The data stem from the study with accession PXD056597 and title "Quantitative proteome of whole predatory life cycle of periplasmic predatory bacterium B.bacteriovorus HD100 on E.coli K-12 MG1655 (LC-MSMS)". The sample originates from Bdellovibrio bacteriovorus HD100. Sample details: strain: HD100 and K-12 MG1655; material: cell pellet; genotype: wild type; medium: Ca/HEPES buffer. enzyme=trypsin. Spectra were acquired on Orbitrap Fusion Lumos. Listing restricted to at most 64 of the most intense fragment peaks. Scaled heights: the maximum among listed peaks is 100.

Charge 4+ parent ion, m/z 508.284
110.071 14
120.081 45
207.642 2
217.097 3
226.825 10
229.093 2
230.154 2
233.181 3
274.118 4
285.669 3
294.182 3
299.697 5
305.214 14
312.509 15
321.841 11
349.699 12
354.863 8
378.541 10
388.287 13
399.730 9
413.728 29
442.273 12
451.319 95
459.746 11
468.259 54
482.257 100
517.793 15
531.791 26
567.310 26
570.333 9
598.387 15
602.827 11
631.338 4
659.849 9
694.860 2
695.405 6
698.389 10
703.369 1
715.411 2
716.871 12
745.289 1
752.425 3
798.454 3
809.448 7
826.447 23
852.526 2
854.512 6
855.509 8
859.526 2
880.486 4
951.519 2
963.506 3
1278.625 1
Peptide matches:
1. [TMTpro]-HQQQHVAAGGNFK[TMTpro] | 0.99
PTMs: a TMTpro tag on the N-terminus and a TMTpro tag on K13
Formula: C77[13C]14H142N24[15N]4O24
Monoisotopic mass: 2029.1103 Da
Bond coverage: 12 of 12
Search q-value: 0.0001
From protein: Uncharacterized protein (Bd3181, Q6MIH6)
Organism: Bdellovibrio bacteriovorus
Precursor neutral mass: 2029.107 Da
Residues whose order the peaks leave open: none
Peak annotations: 451.319 is y1 +K[TMTpro] | 598.387 is y2 +F | 299.697 is y2^2 | 442.273 is b1 +[TMTpro]-H | 570.333 is b2 +Q | 285.669 is b2^2 | 698.389 is b3 +Q | 349.699 is b3^2 | 826.447 is b4 +Q | 413.728 is b4^2 | 963.506 is b5 +H | 482.257 is b5^2 | 321.841 is b5^3 | 531.791 is b6^2 +V | 354.863 is b6^3 | 567.310 is b7^2 +A | 378.541 is b7^3 | 602.827 is b8^2 +A | 631.338 is b9^2 +G | 659.849 is b10^2 +G | 716.871 is b11^2 +N | 695.405 is y3-NH3 | 752.425 is y4-NH3 | 809.448 is y5-NH3 | 880.486 is y6-NH3 | 951.519 is y7-NH3 | 798.454 is a4 | 229.093 is internal GGN | 110.071 is Imm-H | 120.081 is Imm-F | 305.214 is tag ion